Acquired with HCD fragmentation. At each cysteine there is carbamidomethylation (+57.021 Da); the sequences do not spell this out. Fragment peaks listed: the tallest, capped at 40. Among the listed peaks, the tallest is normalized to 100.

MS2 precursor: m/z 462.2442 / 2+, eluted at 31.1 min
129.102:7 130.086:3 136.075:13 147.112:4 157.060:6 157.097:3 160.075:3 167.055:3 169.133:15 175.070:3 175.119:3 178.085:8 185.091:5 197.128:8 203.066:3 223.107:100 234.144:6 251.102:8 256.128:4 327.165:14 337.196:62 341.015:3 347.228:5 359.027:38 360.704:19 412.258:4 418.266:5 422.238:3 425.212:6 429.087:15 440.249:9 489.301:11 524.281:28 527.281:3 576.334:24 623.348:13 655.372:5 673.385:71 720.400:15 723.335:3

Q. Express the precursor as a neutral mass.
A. By the relation M = (m/z − 1.00728) × 2, M is 922.474 Da.

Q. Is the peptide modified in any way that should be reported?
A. Nope.

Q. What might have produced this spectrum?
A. SYPSAALSK (prob. 0.99)

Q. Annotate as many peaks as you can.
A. 223.107 a2; 673.385 y7; 337.196 y7(2+); 576.334 y6; 327.165 internal PSAA; 136.075 imm(Y); 489.301 y5; 440.249 internal PSAAL; 251.102 b2; 129.102 y1-H2O; 234.144 y2; 418.266 y4; 347.228 y3; 655.372 y7-H2O; 185.091 internal PS; 256.128 internal PSA; 147.112 y1; 527.281 internal PSAALS; 157.097 internal PS-CO; 130.086 y1-NH3

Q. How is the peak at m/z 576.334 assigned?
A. That peak, m/z 576.334, is y6: the last 6 residues (SAALSK), charge 1+.

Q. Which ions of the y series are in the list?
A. y1, y2, y3, y4, y5, y6 and y7.

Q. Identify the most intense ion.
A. The peak at m/z 223.107 is a2: the first 2 residues (SY), charge 1+, minus CO.

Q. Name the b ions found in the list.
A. b2.